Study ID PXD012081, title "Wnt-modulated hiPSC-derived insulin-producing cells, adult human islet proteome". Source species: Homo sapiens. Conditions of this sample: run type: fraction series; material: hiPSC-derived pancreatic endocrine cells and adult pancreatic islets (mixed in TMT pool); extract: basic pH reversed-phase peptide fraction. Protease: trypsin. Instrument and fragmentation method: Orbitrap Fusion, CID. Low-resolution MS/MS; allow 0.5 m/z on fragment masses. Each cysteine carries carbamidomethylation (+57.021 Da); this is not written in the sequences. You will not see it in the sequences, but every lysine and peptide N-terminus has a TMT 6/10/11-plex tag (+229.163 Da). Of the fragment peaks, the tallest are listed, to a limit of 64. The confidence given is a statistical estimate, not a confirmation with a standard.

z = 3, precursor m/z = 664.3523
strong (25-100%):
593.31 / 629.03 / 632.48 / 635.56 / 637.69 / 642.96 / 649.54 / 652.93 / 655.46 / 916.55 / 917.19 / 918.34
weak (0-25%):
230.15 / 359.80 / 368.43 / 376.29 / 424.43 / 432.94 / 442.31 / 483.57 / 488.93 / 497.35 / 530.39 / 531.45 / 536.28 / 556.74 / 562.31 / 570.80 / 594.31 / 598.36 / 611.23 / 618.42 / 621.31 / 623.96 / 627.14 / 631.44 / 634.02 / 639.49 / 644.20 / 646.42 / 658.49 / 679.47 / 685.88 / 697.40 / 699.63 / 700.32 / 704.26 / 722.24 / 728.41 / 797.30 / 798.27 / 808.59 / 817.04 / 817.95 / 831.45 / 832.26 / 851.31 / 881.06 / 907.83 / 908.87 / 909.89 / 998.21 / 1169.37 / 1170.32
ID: VLRHEEFEEGCK (prob. 99%)
Mods: only the fixed ones
Molecular formula: C81[13C]8H141N21[15N]2O26S
Monoisotopic mass: 1990.0348 Da
Precursor error: +0.1 ppm
Bonds covered: 11 of 11
Observed mass: 1990.035 Da
Order not fixed by the main ion series: none
Fragment assignments:
y1 +K	376.29
y2 +C	536.28
y3 +G	593.31
y4 +E	722.24
y5 +E	851.31
y8(2+) +EEF	629.03
y9(2+) +H	697.40
y11(2+) +LR	832.26
b2 +VL	442.31
b3 +R	598.36
b4(2+) +H	368.43
b5(2+) +E	432.94
b6(2+) +E	497.35
b7(2+) +F	570.80
b8(2+) +E	635.56
b9(2+) +E	700.32
b10(2+) +G	728.41
b11(2+) +C	808.59
y4-18	704.26
p-18(3+)	658.49
y3 M+1	594.31